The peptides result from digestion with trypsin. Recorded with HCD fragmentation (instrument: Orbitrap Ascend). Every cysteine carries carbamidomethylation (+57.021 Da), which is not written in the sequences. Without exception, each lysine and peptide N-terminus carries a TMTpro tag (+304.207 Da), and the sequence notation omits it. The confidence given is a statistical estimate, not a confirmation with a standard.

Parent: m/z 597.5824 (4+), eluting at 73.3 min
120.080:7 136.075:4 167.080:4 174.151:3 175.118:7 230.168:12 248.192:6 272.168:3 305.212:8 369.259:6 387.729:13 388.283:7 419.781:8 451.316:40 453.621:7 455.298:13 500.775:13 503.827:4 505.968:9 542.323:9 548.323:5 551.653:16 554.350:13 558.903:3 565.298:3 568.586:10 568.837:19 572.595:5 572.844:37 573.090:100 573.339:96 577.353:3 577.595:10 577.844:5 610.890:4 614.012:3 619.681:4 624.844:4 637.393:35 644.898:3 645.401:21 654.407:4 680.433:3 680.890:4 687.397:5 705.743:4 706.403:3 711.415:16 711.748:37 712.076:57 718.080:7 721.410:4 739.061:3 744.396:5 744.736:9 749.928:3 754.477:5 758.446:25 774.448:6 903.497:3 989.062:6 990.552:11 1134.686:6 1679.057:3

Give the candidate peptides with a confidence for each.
{"KTAPTLS(+79.97)PEHWK": "99%"}

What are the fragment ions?
305.212 whole tag
369.259 b1 2+
387.729 y3 2+
419.781 b2 2+
451.316 y1
455.298 b3 2+
500.775 y5 2+
503.827 b4 2+
554.350 b5 2+
573.090 precursor-H3PO4 4+
573.339 precursor-H3PO4 4+ iso1
610.890 b6 2+
637.393 y2
645.401 b7-H3PO4 2+
758.446 b9-H3PO4 2+
774.448 y3
903.497 y4

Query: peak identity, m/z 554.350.
m/z 554.350 = b5 2+; the first 5 residues (KTAPT), charge 2+.

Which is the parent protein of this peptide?
Chromosome alignment-maintaining phosphoprotein 1 (CHAMP1, Q96JM3, Homo sapiens), residues 399 to 410.

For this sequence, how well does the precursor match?
We calculate m/z 597.5881, so the error is -9.5 ppm.

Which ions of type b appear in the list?
b1, b2, b3, b4, b5 and b6.